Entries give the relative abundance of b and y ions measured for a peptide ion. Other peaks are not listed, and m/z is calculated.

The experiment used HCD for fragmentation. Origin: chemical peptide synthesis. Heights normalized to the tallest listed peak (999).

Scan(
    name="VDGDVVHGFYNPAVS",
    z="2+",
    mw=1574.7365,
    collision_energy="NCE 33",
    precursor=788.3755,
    mz=np.array([106.050, 205.118, 215.103, 272.124, 276.155, 373.208, 387.151, 463.722, 486.219, 545.254, 585.288, 602.275, 650.314, 650.801, 686.320, 722.347, 779.368, 926.437, 1089.500, 1203.543, 1300.596, 1371.633]),
    intensity=np.array([8, 208, 145, 38, 13, 193, 135, 18, 89, 40, 38, 232, 8, 139, 44, 177, 97, 199, 203, 999, 23, 113]),
    annotation=["y1", "y2", "b2", "b3", "y3", "y4", "b4", "b9++", "b5", "b10++", "b6", "b11++", "y6", "b12++", "b13++", "b7", "b8", "b9", "b10", "b11", "b12", "b13"]
)

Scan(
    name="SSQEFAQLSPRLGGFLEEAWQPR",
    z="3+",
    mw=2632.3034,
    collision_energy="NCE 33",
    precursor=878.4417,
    mz=np.array([175.071, 175.119, 272.172, 303.130, 400.230, 432.173, 579.241, 586.310, 650.278, 657.347, 786.389, 803.405, 828.436, 871.952, 891.421, 915.432, 928.494, 992.524, 1028.042, 1101.576, 1166.098, 1231.607, 1289.627, 1402.711]),
    intensity=np.array([132, 179, 349, 228, 131, 420, 135, 152, 107, 210, 256, 64, 816, 999, 64, 240, 740, 690, 860, 555, 352, 94, 101, 84]),
    annotation=["b2", "y1", "y2", "b3", "y3", "b4", "b5", "y4", "b6", "y5", "y6", "b15++", "y14++", "y15++", "b8", "y7", "y16++", "y17++", "y18++", "y19++", "y20++", "b11", "y11", "y12"]
)

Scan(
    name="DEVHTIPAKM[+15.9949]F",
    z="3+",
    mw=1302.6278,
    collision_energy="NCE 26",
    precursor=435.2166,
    mz=np.array([166.086, 245.077, 291.630, 305.157, 313.122, 412.223, 441.217, 480.752, 481.204, 512.254, 530.286, 569.782, 582.252, 609.307, 695.336, 823.438]),
    intensity=np.array([731, 163, 60, 579, 62, 75, 92, 25, 66, 96, 128, 24, 342, 999, 63, 22]),
    annotation=["y1", "b2", "b5++", "y5++", "y2", "y7++", "y3", "y8++", "b4", "y4", "y9++", "b10++", "b5", "y5", "b6", "y7"]
)

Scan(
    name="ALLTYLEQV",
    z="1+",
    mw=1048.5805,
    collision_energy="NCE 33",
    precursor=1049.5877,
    mz=np.array([118.086, 185.128, 246.145, 298.213, 375.187, 399.260, 488.271, 562.324, 675.408, 804.450]),
    intensity=np.array([51, 999, 406, 728, 137, 880, 46, 675, 164, 71]),
    annotation=["y1", "b2", "y2", "b3", "y3", "b4", "y4", "b5", "b6", "b7"]
)

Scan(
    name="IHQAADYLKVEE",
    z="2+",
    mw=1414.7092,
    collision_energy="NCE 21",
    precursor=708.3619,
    mz=np.array([148.060, 251.150, 277.103, 376.171, 379.209, 450.246, 504.266, 520.780, 521.283, 570.314, 583.290, 617.350, 634.835, 636.310, 651.820, 780.414, 799.373, 895.441, 912.457, 966.478, 1037.515, 1040.552, 1139.621, 1165.573, 1268.663]),
    intensity=np.array([54, 999, 142, 156, 356, 156, 219, 97, 166, 558, 33, 76, 984, 170, 486, 150, 86, 111, 274, 146, 286, 160, 158, 583, 22]),
    annotation=["y1", "b2", "y2", "y3", "b3", "b4", "y4", "b9++", "b5", "b10++", "y10++", "y5", "b11++", "b6", "y11++", "y6", "b7", "y7", "b8", "y8", "y9", "b9", "b10", "y10", "b11"]
)

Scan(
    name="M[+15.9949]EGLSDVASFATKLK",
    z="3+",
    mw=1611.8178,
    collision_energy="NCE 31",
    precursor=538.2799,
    mz=np.array([147.113, 260.197, 277.085, 280.692, 334.107, 354.226, 388.292, 397.742, 433.261, 447.191, 482.795, 489.340, 534.223, 540.308, 560.377, 583.824, 640.366, 649.250, 668.877, 707.445, 733.398, 748.318, 794.477, 819.355, 865.514, 906.387, 964.583, 1079.609, 1166.642]),
    intensity=np.array([157, 160, 300, 51, 206, 249, 155, 353, 225, 183, 108, 457, 59, 150, 952, 317, 65, 814, 299, 593, 68, 284, 999, 57, 548, 34, 64, 39, 66]),
    annotation=["y1", "y2", "b2", "y5++", "b3", "y6++", "y3", "y7++", "y8++", "b4", "y9++", "y4", "b5", "y10++", "y5", "y11++", "y12++", "b6", "y13++", "y6", "y14++", "b7", "y7", "b8", "y8", "b9", "y9", "y10", "y11"]
)

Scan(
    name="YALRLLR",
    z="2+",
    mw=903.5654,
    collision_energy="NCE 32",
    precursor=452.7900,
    mz=np.array([175.119, 235.108, 279.198, 288.203, 309.192, 335.740, 348.192, 371.258, 401.287, 504.293, 557.388, 617.377, 670.472, 730.461, 741.509]),
    intensity=np.array([999, 499, 50, 103, 13, 129, 54, 157, 346, 211, 26, 230, 32, 440, 28]),
    annotation=["y1", "b2", "y4++", "y2", "b5++", "y5++", "b3", "y6++", "y3", "b4", "y4", "b5", "y5", "b6", "y6"]
)

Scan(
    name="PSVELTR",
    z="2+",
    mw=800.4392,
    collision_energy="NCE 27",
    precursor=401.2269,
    mz=np.array([175.119, 185.092, 276.167, 284.160, 309.184, 389.251, 413.203, 518.293, 526.287, 617.362, 627.335, 704.394]),
    intensity=np.array([43, 206, 32, 25, 4, 117, 28, 282, 9, 466, 3, 999]),
    annotation=["y1", "b2", "y2", "b3", "y5++", "y3", "b4", "y4", "b5", "y5", "b6", "y6"]
)

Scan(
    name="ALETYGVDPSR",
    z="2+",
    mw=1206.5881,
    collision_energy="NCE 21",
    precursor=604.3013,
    mz=np.array([175.119, 185.128, 262.151, 314.171, 359.204, 415.219, 447.719, 474.231, 512.241, 568.783, 573.299, 578.282, 630.321, 635.304, 734.372, 793.384, 849.399, 894.432, 1023.474, 1033.484]),
    intensity=np.array([13, 449, 10, 229, 272, 222, 34, 421, 219, 45, 156, 184, 999, 54, 97, 448, 47, 455, 281, 4]),
    annotation=["y1", "b2", "y2", "b3", "y3", "b4", "y8++", "y4", "y9++", "y10++", "y5", "b5", "y6", "b6", "b7", "y7", "b8", "y8", "y9", "b10"]
)

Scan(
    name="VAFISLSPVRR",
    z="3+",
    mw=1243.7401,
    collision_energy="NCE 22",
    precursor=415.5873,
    mz=np.array([171.113, 175.119, 264.174, 307.690, 318.181, 331.220, 364.232, 407.748, 430.288, 431.265, 464.290, 518.297, 527.341, 537.825, 573.343, 614.373, 718.413, 727.457, 814.489]),
    intensity=np.array([172, 11, 5, 10, 42, 1, 23, 342, 1, 4, 280, 1, 6, 999, 449, 4, 1, 1, 3]),
    annotation=["b2", "y1", "y4++", "y5++", "b3", "y2", "y6++", "y7++", "y3", "b4", "y8++", "b5", "y4", "y9++", "y10++", "y5", "b7", "y6", "y7"]
)

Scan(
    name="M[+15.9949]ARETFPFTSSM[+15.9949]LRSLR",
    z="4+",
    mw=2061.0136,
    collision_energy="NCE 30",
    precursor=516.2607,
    mz=np.array([175.119, 288.203, 303.139, 376.673, 425.200, 437.568, 439.747, 483.263, 504.223, 533.787, 605.271, 607.322, 655.848, 752.340]),
    intensity=np.array([140, 17, 68, 35, 69, 691, 36, 203, 31, 983, 529, 739, 999, 947]),
    annotation=["y1", "y2", "b5++", "b6++", "b7++", "y11+++", "y7++", "y8++", "b4", "y9++", "b5", "y10++", "y11++", "b6"]
)